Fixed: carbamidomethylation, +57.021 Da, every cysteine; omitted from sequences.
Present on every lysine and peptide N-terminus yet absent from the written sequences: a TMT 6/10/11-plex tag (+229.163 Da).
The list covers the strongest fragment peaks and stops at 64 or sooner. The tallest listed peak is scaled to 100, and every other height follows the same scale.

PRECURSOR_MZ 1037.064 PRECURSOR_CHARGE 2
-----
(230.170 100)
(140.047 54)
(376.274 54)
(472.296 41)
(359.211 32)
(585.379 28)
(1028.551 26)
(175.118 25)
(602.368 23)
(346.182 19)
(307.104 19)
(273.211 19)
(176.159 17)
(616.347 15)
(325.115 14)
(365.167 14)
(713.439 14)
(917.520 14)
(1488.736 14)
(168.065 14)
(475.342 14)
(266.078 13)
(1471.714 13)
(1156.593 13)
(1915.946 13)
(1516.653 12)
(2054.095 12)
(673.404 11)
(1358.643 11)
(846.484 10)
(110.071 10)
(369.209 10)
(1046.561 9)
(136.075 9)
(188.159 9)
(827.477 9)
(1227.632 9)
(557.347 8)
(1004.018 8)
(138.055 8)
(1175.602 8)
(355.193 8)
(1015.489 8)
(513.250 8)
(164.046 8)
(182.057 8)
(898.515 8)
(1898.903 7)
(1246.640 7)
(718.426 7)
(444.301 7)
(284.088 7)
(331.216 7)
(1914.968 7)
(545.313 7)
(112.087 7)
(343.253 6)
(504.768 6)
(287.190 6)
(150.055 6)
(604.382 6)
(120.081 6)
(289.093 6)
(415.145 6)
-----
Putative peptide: ELIQNAEEAGANEVK
Posterior probability: 99%
PTMs: only the fixed ones
Explained intensity: 48%
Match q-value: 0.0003
Protein: HEPN domain-containing protein (NEMVEDRAFT_v1g241256, A7RWZ6)
Protein positions: 1484-1498
Organism: Nematostella vectensis
Neutral mass: 2072.113 Da
Stretches of unproven order: G10-A11
Peak labels: 230.170 whole tag, 331.216 a1, 359.211 b1, 376.274 y1, 444.301 a2, 472.296 b2, 475.342 y2, 585.379 b3, 604.382 y3, 713.439 b4, 718.426 y4, 827.477 b5, 846.484 y6, 898.515 b6, 917.520 y7, 1028.551 p-17(2+), 1046.561 y8, 1156.593 b8, 1175.602 y9, 1227.632 b9, 1246.640 y10, 1471.714 y12-17, 1488.736 y12

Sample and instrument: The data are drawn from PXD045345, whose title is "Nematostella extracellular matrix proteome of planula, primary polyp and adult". organism=Nematostella vectensis. Sample conditions: material: decellularized mesoglea (extracellular matrix). Digestion: trypsin. Which instrument? Q Exactive.